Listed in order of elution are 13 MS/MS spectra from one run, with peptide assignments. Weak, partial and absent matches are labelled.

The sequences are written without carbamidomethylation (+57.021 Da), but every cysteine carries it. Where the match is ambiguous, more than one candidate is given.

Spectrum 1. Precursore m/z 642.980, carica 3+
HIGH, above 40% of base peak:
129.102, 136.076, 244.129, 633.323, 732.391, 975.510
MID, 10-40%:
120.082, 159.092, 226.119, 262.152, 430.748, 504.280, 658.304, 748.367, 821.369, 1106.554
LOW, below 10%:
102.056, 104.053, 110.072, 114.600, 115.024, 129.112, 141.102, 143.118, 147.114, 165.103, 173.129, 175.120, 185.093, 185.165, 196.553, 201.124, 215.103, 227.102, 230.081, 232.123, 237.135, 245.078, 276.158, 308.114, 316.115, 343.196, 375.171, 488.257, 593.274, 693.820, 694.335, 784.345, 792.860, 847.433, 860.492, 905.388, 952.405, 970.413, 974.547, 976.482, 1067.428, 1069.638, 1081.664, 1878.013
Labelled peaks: [(102.056, "Imm-E"), (104.053, "Imm-M"), (136.076, "Imm-Y"), (175.120, "y1"), (215.103, "int DV"), (226.119, "b2-H2O"), (227.102, "b2-NH3"), (244.129, "b2"), (245.078, "int DE"), (262.152, "y2"), (316.115, "int DEA"), (343.196, "b3"), (375.171, "int MN(+0.98)K"), (430.748, "y7++"), (488.257, "y8++"), (504.280, "y4"), (633.323, "y5"), (658.304, "b6"), (732.391, "y6"), (784.345, "y13-NH3++"), (792.860, "y13++"), (821.369, "b7"), (860.492, "y7"), (952.405, "b8"), (975.510, "y8"), (1067.428, "b9"), (1106.554, "y9")]
Peptide: KDVDEAYMN(+0.98)KVELESR
Estimated probability: 90%
Mods: deamidation on N9
Chemical formula: C81H131N21O31S
Share of listed intensity explained: 60%
Cleavages seen: 11 of 15
Source protein: Keratin, type II cytoskeletal 8 (KRT8, P05787)
Observed mass: 1925.918 Da

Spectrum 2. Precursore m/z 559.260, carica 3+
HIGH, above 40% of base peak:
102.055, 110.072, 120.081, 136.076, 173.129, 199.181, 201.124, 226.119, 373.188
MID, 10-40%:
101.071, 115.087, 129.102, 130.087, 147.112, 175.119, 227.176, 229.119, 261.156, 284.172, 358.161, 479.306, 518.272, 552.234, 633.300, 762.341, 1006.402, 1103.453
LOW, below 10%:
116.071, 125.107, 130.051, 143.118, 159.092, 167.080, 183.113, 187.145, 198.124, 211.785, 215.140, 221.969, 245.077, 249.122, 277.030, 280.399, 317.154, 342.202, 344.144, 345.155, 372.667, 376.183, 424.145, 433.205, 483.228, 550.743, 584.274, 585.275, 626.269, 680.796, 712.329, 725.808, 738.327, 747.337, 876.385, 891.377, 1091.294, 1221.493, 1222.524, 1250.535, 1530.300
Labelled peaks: [(101.071, "Imm-Q"), (102.055, "Imm-E"), (110.072, "Imm-H"), (120.081, "Imm-F"), (129.102, "y1-H2O"), (130.087, "y1-NH3"), (147.112, "y1"), (173.129, "a2"), (183.113, "b2-H2O"), (201.124, "b2"), (284.172, "y2"), (317.154, "y5++"), (372.667, "y6-H2O++"), (373.188, "int PQF"), (518.272, "y4"), (552.234, "y9++"), (633.300, "y5"), (680.796, "y11-H2O++"), (738.327, "y12++"), (762.341, "y6"), (891.377, "y7"), (1006.402, "y8"), (1103.453, "y9"), (1250.535, "y10")]
Peptide: LSPQFPN(+0.98)EEDSFHK
Estimated probability: 99%
Mods: deamidation on N7
Chemical formula: C75H106N18O26
Share of listed intensity explained: 54%
Cleavages seen: 10 of 13
Source protein: Translation initiation factor eIF2B subunit beta (EIF2B2, P49770)
Observed mass: 1674.758 Da

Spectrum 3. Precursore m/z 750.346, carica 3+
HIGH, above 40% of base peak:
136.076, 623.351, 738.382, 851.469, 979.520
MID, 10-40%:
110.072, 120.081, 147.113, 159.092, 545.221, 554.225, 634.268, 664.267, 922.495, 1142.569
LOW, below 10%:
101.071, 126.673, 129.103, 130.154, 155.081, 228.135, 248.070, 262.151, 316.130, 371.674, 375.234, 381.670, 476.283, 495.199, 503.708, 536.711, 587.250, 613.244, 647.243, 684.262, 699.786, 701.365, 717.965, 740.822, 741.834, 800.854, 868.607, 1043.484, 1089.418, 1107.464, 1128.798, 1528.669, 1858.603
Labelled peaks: [(101.071, "Imm-Q"), (110.072, "Imm-H"), (120.081, "Imm-F"), (136.076, "Imm-Y"), (262.151, "y2"), (375.234, "y3"), (381.670, "b7++"), (476.283, "y4"), (503.708, "b9++"), (545.221, "b10-H2O++"), (554.225, "b10++"), (623.351, "y5"), (634.268, "b6"), (664.267, "b12++"), (699.786, "b13++"), (738.382, "y6"), (851.469, "y7"), (922.495, "y8"), (979.520, "y9"), (1089.418, "b10-H2O"), (1142.569, "y10")]
Peptide: ANHSSHQEDTYGALDFTLSR
Estimated probability: 99%
Mods: none
Chemical formula: C95H141N29O35
Share of listed intensity explained: 75%
Cleavages seen: 12 of 19
Source protein: Protein transport protein Sec16A (SEC16A, O15027)
Observed mass: 2248.016 Da

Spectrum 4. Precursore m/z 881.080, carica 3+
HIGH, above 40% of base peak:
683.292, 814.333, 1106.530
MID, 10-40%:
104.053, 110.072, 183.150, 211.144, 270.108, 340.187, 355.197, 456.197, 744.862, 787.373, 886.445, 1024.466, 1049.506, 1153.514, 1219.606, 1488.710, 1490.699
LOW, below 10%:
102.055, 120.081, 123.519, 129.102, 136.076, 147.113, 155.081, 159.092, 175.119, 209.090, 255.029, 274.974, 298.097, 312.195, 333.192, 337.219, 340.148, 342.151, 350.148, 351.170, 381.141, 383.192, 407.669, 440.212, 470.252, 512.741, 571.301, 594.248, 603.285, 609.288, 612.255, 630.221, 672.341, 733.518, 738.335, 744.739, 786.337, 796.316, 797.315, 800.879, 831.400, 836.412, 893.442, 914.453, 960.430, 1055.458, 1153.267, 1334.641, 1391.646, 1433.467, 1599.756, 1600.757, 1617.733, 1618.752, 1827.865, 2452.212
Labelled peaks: [(102.055, "Imm-E"), (104.053, "Imm-M"), (110.072, "Imm-H"), (129.102, "y1-H2O"), (136.076, "Imm-Y"), (147.113, "y1"), (155.081, "int PG"), (159.092, "Imm-W"), (183.150, "int PI-CO"), (211.144, "int PI"), (270.108, "int PGD"), (298.097, "b2"), (333.192, "y2"), (340.187, "int PIE"), (342.151, "b6++"), (383.192, "int PGDI"), (407.669, "b7++"), (440.212, "int PGDIG"), (456.197, "b8++"), (470.252, "y3"), (512.741, "b9++"), (571.301, "y4"), (594.248, "b5-H2O"), (609.288, "int PIEPGD"), (612.255, "b5"), (672.341, "y5"), (683.292, "b6"), (744.862, "y13++"), (786.337, "a7"), (787.373, "y6"), (796.316, "b7-H2O"), (797.315, "b7-NH3"), (800.879, "y14-NH3++"), (814.333, "b7"), (886.445, "y7"), (914.453, "y16++"), (1024.466, "b9"), (1049.506, "y8"), (1106.530, "y9"), (1153.514, "b10"), (1219.606, "y10"), (1334.641, "y11"), (1391.646, "y12"), (1488.710, "y13"), (1599.756, "y14-H2O"), (1600.757, "y14-H2O 13C")]
Peptide: HCQSVAMPIEPGDIGYVDTTHWK
Estimated probability: 99%
Mods: only the fixed ones
Chemical formula: C116H173N31O36S2
Share of listed intensity explained: 88%
Cleavages seen: 19 of 22
Source protein: Bombesin receptor-activated protein C6orf89 (C6orf89, Q6UWU4)
Observed mass: 2640.218 Da

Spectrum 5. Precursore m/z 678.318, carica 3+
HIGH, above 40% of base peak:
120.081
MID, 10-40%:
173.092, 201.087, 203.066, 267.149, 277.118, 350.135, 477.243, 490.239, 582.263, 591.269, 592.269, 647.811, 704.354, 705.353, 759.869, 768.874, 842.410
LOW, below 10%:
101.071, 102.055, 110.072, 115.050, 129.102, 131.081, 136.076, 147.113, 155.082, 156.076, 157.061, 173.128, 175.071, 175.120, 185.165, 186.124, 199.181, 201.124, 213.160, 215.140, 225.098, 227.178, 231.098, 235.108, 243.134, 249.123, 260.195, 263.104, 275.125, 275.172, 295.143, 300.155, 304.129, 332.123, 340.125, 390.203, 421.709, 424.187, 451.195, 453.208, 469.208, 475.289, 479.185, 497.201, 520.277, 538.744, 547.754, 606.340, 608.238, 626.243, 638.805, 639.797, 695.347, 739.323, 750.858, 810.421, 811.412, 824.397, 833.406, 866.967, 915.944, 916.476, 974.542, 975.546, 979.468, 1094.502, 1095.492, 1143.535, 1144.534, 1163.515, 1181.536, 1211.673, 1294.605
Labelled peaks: [(101.071, "Imm-Q"), (102.055, "Imm-E"), (110.072, "Imm-H"), (120.081, "Imm-F"), (173.128, "int LS-CO"), (175.071, "a2"), (175.120, "y1"), (199.181, "int LL-CO"), (201.124, "int LS"), (203.066, "b2"), (215.140, "int EL-CO"), (227.178, "int LL"), (235.108, "int DF-CO"), (243.134, "int EL"), (249.123, "int FE-CO"), (263.104, "int DF"), (267.149, "int FF-CO"), (275.125, "int HH"), (277.118, "int FE"), (295.143, "int FF"), (332.123, "b3-H2O"), (340.125, "int SN(+0.98)H"), (350.135, "b3"), (390.203, "int FEL"), (421.709, "y7++"), (424.187, "int FFE"), (453.208, "int LSN(+0.98)H"), (469.208, "a4"), (477.243, "y4"), (490.239, "y8++"), (497.201, "b4"), (538.744, "y9-H2O++"), (547.754, "y9++"), (582.263, "y10-H2O++"), (591.269, "y10++"), (592.269, "y5"), (608.238, "b5-H2O"), (626.243, "b5"), (638.805, "y11-H2O++"), (647.811, "y11++"), (695.347, "y12-H2O++"), (704.354, "y12++"), (705.353, "y6"), (739.323, "b6"), (759.869, "y13-H2O++"), (768.874, "y13++"), (824.397, "y7-H2O"), (833.406, "y14-H2O++"), (842.410, "y7"), (915.944, "y15++"), (979.468, "y8"), (1094.502, "y9"), (1163.515, "y10-H2O"), (1181.536, "y10"), (1294.605, "y11")]
Peptide: SDFFELLSN(+0.98)HHLDSQSR
Estimated probability: 99%
Mods: deamidation on N9
Chemical formula: C88H129N25O31
Share of listed intensity explained: 80%
Cleavages seen: 13 of 16
Source protein: Transcription elongation regulator 1 (TCERG1, O14776)
Observed mass: 2031.932 Da

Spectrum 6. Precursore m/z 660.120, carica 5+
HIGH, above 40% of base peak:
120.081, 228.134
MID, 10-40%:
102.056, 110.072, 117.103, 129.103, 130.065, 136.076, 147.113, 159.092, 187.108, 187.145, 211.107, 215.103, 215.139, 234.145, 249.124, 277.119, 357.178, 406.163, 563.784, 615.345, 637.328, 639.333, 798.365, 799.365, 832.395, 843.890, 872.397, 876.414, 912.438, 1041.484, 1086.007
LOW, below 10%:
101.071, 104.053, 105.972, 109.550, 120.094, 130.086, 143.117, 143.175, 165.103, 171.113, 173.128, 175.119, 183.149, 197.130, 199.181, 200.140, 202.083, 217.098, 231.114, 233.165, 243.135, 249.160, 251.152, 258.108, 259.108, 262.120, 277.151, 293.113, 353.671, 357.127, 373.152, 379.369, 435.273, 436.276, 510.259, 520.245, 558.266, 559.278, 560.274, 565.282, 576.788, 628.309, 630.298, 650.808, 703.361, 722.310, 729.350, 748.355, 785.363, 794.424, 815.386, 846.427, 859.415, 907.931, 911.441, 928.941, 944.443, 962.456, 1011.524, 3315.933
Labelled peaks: [(101.071, "Imm-Q"), (102.056, "Imm-E"), (110.072, "Imm-H"), (120.081, "Imm-F"), (129.103, "y1-H2O"), (130.086, "y1-NH3"), (147.113, "y1"), (159.092, "Imm-W"), (200.140, "a2"), (211.107, "b2-NH3"), (228.134, "b2"), (234.145, "y2"), (357.178, "b3"), (510.259, "y4"), (563.784, "b10++"), (628.309, "y10++"), (630.298, "y5-NH3"), (729.350, "y12++"), (748.355, "y6"), (815.386, "y14++"), (843.890, "y15++"), (872.397, "y16++"), (876.414, "b8"), (911.441, "b17-H2O++"), (928.941, "y17++"), (962.456, "b18-NH3++"), (1086.007, "b20++")]
Peptide: VQEFN(+0.98)SGLLHWQLGGGDTTEHIQTHFESK
Estimated probability: 55%
Next best: VQEFNSGLLHWQLGGGDTTEHIQTHFESK selected as M+1, probability 35%; VQEFNSGLLHWQ(+0.98)LGGGDTTEHIQTHFESK, probability 10%
Source protein: AT-rich interactive domain-containing protein 1B (ARID1B, Q8NFD5)
Observed mass: 3295.564 Da

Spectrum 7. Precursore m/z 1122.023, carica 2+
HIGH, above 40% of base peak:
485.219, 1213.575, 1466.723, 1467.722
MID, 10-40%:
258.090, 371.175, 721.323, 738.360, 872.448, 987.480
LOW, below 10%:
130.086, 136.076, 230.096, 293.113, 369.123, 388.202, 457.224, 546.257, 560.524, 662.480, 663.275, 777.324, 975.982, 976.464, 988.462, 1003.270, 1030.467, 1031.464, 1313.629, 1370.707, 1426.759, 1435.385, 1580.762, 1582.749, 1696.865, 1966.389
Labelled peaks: [(130.086, "y1-NH3"), (136.076, "Imm-Y"), (230.096, "int PC-CO"), (258.090, "int PC"), (293.113, "b2"), (371.175, "int PCL"), (485.219, "int PCLN"), (663.275, "b5"), (777.324, "b6"), (872.448, "y7"), (987.480, "y8"), (1030.467, "b9"), (1031.464, "b9 13C"), (1213.575, "y10"), (1466.723, "y13"), (1467.722, "y13 13C"), (1580.762, "y14")]
Peptide: YEPCLNPGVPEN(+0.98)GYQTLYK
Estimated probability: 90%
Mods: deamidation on N12
Chemical formula: C101H147N23O33S
Share of listed intensity explained: 80%
Cleavages seen: 6 of 18
Source protein: Seizure 6-like protein 2 (SEZ6L2, Q6UXD5)
Observed mass: 2242.031 Da

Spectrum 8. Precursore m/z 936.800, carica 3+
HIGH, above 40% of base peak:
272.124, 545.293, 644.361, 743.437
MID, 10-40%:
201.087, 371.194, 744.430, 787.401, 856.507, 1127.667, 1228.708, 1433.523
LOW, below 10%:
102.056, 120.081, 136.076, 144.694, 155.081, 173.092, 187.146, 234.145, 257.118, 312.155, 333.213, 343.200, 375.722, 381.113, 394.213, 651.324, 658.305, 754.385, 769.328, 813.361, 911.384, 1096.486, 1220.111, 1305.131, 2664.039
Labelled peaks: [(102.056, "Imm-E"), (120.081, "Imm-F"), (173.092, "a2"), (201.087, "b2"), (234.145, "y2"), (272.124, "b3"), (312.155, "int VPD"), (333.213, "y3"), (343.200, "a4"), (371.194, "b4"), (545.293, "y5"), (644.361, "y6"), (658.305, "b7"), (743.437, "y7"), (856.507, "y8"), (911.384, "b18-NH3++"), (1127.667, "y11"), (1228.708, "y12")]
Peptide: AEAVESAQAGDKCDFTGTLIVVPDVSK selected as M+1
Estimated probability: 90%
Mods: only the fixed ones
Chemical formula: C120H195N31O44S
Share of listed intensity explained: 72%
Cleavages seen: 12 of 26
Source protein: DNA replication licensing factor MCM6 (MCM6, Q14566)
Observed mass: 2807.378 Da (M+1 peak)

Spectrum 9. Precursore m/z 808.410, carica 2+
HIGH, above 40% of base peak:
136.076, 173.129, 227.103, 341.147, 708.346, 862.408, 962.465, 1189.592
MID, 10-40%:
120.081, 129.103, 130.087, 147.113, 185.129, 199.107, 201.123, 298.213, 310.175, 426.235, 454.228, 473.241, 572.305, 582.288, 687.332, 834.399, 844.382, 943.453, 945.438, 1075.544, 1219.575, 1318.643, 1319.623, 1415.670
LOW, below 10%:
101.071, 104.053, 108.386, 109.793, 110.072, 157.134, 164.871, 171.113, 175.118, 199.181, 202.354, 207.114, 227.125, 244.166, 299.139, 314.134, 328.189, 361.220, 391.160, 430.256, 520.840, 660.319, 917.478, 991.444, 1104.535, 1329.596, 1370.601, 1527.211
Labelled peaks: [(101.071, "Imm-Q"), (120.081, "Imm-F"), (129.103, "y1-H2O"), (130.087, "y1-NH3"), (136.076, "Imm-Y"), (147.113, "y1"), (173.129, "a2"), (199.107, "int PE-CO"), (201.123, "b2"), (227.103, "int PE"), (310.175, "y2"), (341.147, "int PEN"), (391.160, "int QFD"), (454.228, "int LPEN"), (473.241, "y3"), (572.305, "y4"), (582.288, "int PENIQ"), (687.332, "y5"), (708.346, "y11++"), (834.399, "y6"), (945.438, "y7-NH3"), (962.465, "y7"), (1075.544, "y8"), (1189.592, "y9"), (1318.643, "y10"), (1415.670, "y11")]
Peptide: SLPENIQFDVYYK
Estimated probability: 90%
Mods: none
Chemical formula: C76H110N16O23
Share of listed intensity explained: 73%
Cleavages seen: 11 of 12
Source protein: Amyloid protein-binding protein 2 (APPBP2, Q92624)
Observed mass: 1614.805 Da

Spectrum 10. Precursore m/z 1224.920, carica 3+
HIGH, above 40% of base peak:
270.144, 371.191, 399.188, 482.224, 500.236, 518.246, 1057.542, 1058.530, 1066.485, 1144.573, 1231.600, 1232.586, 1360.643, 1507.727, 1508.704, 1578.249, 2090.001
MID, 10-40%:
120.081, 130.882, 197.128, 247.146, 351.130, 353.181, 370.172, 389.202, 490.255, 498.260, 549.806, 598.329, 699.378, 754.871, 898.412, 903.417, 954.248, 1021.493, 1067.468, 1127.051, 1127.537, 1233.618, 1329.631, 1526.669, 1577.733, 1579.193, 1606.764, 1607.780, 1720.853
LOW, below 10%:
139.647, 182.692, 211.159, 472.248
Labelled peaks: [(120.081, "Imm-F"), (270.144, "b3-H2O"), (371.191, "b4-H2O"), (389.202, "b4"), (399.188, "int EPTA"), (500.236, "b5-H2O"), (518.246, "b5"), (598.329, "y6"), (699.378, "y7"), (898.412, "b9-H2O"), (1057.542, "y10"), (1127.051, "y21++"), (1127.537, "y11-NH3"), (1144.573, "y11"), (1231.600, "y12"), (1329.631, "y24++"), (1360.643, "y13"), (1507.727, "y14"), (1578.249, "y29++"), (1606.764, "y15"), (1607.780, "y15 13C"), (2090.001, "y20")]
Peptide: SSLTEPTAEVYNQYPSN(+0.98)ALVFESSPFNTGSAHVK
Estimated probability: 75%
Next best: SSLTEPTAEVYNQYPSNALVFESSPFN(+0.98)TGSAHVK, probability 10%
The peaks do not settle the modification site.
Source protein: Sodium-dependent glucose transporter 1 (MFSD4B, Q5TF39)
Observed mass: 3671.738 Da

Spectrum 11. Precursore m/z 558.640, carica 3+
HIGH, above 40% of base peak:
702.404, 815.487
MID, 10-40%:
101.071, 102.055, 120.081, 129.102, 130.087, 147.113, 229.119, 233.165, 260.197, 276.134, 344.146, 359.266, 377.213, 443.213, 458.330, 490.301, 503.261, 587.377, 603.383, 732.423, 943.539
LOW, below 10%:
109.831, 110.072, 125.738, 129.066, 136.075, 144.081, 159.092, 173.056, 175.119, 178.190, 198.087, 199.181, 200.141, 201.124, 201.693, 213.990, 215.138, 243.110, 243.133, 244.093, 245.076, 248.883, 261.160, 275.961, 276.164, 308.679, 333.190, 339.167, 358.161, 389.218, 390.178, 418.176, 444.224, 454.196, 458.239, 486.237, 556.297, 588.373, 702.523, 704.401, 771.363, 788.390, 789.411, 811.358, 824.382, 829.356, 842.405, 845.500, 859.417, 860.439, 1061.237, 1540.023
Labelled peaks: [(101.071, "Imm-Q"), (102.055, "Imm-E"), (120.081, "Imm-F"), (129.066, "int GA"), (129.102, "y1-H2O"), (130.087, "y1-NH3"), (147.113, "y1"), (173.056, "int DG"), (201.124, "int LD-CO"), (229.119, "int LD"), (233.165, "a2"), (243.110, "int QN"), (244.093, "int DGA"), (245.076, "int DE"), (260.197, "y2"), (261.160, "b2"), (276.134, "int FQ"), (344.146, "int DEV"), (358.161, "int LDE"), (359.266, "y3"), (389.218, "b3"), (390.178, "int FQN"), (443.213, "int DEVV"), (458.330, "y4"), (486.237, "b4-NH3"), (503.261, "b4"), (587.377, "y5"), (702.404, "y6"), (771.363, "b7-NH3"), (788.390, "b7"), (815.487, "y7"), (842.405, "b8-NH3"), (943.539, "y9")]
Peptide: IFQNLDGALDEVVLK
Estimated probability: 55%
Next best: IFQNLN(+0.98)GALDEVVLK, probability 35%
Observed mass: 1672.898 Da

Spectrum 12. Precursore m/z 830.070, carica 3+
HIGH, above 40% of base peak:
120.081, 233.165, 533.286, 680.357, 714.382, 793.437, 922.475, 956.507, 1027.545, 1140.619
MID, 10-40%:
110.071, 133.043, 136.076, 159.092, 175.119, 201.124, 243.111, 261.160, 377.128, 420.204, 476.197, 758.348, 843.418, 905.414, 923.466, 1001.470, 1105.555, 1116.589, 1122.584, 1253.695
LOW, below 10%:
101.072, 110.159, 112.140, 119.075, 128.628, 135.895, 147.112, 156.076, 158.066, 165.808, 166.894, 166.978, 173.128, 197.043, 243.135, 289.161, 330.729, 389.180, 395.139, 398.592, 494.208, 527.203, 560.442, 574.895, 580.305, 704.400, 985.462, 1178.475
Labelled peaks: [(110.071, "Imm-H"), (120.081, "Imm-F"), (175.119, "y1"), (289.161, "y2"), (420.204, "y3"), (533.286, "y4"), (680.357, "y5"), (758.348, "b7"), (793.437, "y6"), (905.414, "b8"), (922.475, "y7"), (1105.555, "y9-NH3"), (1122.584, "y9")]
Peptide: GETFSHVFGTNTSSLELFLMNR selected as M+1
Estimated probability: 65%
Next best: GETFSHVFGTN(+0.98)TSSLELFLMNR, probability 25%
The extra dalton could be deamidation or an isotope peak.
Source protein: DNA polymerase alpha catalytic subunit (POLA1, P09884)
Observed mass: 2487.188 Da (M+1 peak)

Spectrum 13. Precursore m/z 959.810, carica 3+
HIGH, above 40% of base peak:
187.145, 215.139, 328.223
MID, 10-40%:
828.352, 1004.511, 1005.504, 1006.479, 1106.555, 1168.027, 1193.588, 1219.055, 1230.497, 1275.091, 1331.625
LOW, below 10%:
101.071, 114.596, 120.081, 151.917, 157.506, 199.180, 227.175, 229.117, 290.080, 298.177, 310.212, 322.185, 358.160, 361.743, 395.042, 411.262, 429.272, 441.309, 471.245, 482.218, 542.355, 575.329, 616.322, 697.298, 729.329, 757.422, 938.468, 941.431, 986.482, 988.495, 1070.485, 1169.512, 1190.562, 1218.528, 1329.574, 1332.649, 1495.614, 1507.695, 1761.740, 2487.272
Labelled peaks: [(101.071, "Imm-Q"), (120.081, "Imm-F"), (187.145, "a2"), (199.180, "int LL-CO"), (215.139, "b2"), (227.175, "int LL"), (290.080, "int CE"), (298.177, "int TPV"), (310.212, "b3-H2O"), (322.185, "y2"), (328.223, "b3"), (411.262, "int LTPV"), (441.309, "b4"), (482.218, "y3"), (542.355, "b5"), (575.329, "int PVGAHL"), (697.298, "y5"), (828.352, "y6"), (941.431, "y7"), (1070.485, "y8"), (1168.027, "y20++"), (1230.497, "y9"), (1275.091, "y22++"), (1329.574, "y10"), (1331.625, "y23++")]
Peptide: TLLLTPVGAHLTNESVCEIMQSCFR selected as M+1
Estimated probability: 90%
Mods: only the fixed ones
Chemical formula: C123H202N34O39S3
Share of listed intensity explained: 63%
Cleavages seen: 12 of 24
Source protein: Golgi-specific brefeldin A-resistance guanine nucleotide exchange factor 1 (GBF1, Q92538)
Observed mass: 2876.408 Da (M+1 peak)

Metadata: Organism: Homo sapiens. Recorded for this sample: strain: MCF7; material: cell line. For digestion, trypsin was used. The spectra were recorded with HCD fragmentation.